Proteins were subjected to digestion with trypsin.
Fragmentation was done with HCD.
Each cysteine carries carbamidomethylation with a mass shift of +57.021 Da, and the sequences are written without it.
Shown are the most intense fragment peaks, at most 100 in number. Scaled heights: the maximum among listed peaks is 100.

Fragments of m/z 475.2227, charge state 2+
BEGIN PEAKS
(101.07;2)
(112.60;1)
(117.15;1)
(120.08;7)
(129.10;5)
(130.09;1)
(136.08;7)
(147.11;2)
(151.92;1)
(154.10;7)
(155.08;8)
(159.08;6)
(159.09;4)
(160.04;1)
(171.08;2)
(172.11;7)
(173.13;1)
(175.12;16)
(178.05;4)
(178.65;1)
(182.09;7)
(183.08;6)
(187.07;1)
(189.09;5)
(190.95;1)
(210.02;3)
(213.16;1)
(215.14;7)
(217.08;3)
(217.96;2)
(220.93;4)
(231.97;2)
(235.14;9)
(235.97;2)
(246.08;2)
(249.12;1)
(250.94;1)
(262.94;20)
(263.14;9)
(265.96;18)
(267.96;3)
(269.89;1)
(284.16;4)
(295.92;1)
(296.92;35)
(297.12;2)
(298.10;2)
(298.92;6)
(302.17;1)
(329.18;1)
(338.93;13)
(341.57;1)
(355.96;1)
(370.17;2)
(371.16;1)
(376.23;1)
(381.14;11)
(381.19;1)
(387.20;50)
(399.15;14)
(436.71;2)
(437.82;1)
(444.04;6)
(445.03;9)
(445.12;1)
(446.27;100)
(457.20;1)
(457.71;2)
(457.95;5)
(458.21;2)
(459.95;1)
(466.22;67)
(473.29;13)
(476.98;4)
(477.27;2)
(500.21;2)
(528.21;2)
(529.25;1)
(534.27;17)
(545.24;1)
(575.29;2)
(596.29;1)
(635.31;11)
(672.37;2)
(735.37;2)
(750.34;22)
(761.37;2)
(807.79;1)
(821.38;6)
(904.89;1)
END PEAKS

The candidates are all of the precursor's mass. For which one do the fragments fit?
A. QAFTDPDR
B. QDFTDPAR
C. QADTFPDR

It is C, QADTFPDR.

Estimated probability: 0.99
Labelled peaks:
| m/z | ion |
|---|---|
| 175.12 | y1+ |
| 387.20 | y3+ |
| 534.27 | y4+ |
| 635.31 | y5+ |
| 750.34 | y6+ |
| 821.38 | y7+ |
| 370.17 | y3-NH3+ |
| 182.09 | b2-H2O+ |
| 183.08 | b2-NH3+ |
| 297.12 | b3-H2O+ |
| 298.10 | b3-NH3+ |
| 399.15 | b4-NH3+ |
| 101.07 | a1+ |
| 172.11 | a2+ |
| 466.22 | precursor-H2O++ |
| 120.08 | imm. F |